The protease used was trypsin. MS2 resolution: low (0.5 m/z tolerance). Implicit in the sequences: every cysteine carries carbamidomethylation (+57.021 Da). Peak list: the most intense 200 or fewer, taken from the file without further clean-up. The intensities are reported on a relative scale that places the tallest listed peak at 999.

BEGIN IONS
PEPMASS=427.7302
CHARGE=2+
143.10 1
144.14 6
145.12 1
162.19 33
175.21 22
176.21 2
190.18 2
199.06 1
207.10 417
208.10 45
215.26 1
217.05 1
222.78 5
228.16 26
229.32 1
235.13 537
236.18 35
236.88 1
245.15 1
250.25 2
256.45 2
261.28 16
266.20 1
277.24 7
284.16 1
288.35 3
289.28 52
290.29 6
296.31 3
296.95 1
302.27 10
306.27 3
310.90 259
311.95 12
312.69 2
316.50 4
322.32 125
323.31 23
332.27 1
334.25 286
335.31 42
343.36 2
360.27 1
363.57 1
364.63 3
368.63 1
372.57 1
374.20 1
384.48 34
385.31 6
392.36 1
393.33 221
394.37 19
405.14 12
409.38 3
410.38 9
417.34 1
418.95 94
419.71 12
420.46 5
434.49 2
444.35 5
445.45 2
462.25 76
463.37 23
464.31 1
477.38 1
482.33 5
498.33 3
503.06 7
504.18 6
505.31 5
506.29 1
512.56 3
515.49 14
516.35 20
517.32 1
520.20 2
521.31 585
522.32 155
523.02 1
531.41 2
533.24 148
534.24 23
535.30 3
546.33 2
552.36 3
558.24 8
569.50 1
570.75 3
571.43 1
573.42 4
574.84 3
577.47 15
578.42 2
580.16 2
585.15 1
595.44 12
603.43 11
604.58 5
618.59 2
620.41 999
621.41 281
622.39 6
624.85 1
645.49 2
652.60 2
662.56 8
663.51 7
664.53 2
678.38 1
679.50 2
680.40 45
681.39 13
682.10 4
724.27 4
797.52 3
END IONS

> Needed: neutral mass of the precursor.
It comes to 853.446 Da, via (m/z − 1.00728) × 2.

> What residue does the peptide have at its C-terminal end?
R, that is, arginine.

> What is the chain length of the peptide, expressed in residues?
Its length is 7 residues.

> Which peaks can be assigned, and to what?
- y1 +R, 175.21
- y2 +F, 322.32
- y3 +A, 393.33
- y4 +Q, 521.31
- y5 +V, 620.41
- y5 2+, 310.90
- y6 2+ +F, 384.48
- b2 +SF, 235.13
- b3 +V, 334.25
- b4 +Q, 462.25
- b5 +A, 533.24
- b6 +F, 680.40
- a2, 207.10
- precursor-H2O 2+, 418.95
- y3 isotope, 394.37
- b4 isotope, 463.37
- y4 isotope, 522.32
- b5 isotope, 534.24
- y5 isotope, 621.41
- b6 isotope, 681.39

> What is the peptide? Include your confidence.
SFVQAFR [99%]

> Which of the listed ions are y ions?
y1, y2, y3, y4, y5 and y6.

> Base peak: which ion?
The ion at m/z 620.41 is y5, corresponding to the last 5 residues (VQAFR), charge 1+.